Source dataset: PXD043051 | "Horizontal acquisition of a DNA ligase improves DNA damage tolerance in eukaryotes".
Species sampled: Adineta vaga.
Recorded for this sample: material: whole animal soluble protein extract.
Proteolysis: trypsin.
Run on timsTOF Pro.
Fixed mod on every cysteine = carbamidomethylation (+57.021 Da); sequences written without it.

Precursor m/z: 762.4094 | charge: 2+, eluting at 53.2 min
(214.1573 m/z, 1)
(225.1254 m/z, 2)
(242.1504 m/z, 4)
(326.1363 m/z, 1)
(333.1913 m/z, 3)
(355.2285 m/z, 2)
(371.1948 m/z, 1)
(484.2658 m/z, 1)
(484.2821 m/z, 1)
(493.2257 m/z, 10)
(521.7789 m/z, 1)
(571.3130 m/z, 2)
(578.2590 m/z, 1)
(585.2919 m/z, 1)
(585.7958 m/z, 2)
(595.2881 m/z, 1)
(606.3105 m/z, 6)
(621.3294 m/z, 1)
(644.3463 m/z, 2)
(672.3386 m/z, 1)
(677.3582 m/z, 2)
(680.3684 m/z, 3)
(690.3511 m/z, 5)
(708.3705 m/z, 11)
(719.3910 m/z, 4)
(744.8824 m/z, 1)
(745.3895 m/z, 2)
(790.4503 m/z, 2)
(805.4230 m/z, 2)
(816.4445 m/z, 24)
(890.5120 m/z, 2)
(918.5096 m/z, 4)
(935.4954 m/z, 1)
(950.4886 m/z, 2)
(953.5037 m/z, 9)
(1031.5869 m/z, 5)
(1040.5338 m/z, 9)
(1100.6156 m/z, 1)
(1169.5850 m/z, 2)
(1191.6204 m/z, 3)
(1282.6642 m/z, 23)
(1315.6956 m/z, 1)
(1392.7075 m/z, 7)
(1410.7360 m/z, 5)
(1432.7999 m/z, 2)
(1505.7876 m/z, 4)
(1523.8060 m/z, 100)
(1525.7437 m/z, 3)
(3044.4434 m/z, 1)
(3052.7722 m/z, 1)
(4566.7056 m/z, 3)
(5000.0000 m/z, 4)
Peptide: LQLESHPIICWK
Chance of being right: 0.99
Modified residues: only the fixed ones | Molecular formula: C70H110N18O18S | Calculated mass: 1522.7966 Da | Error: +5.0 ppm | Bond coverage: 10 of 11 | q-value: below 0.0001
Annotated peaks: 214.1573 a2; 225.1254 b2-NH3; 242.1504 b2; 333.1913 y2; 355.2285 b3; 371.1948 QLE internal; 484.2821 b4; 493.2257 y3; 571.3130 b5; 585.2919 y9(2+); 606.3105 y4; 690.3511 b6-H2O; 708.3705 b6; 719.3910 y5; 805.4230 b7; 816.4445 y6; 890.5120 a8; 918.5096 b8; 953.5037 y7; 1031.5869 b9; 1040.5338 y8; 1169.5850 y9; 1191.6204 b10; 1282.6642 y10; 1392.7075 y11-H2O; 1410.7360 y11; 1523.8060 p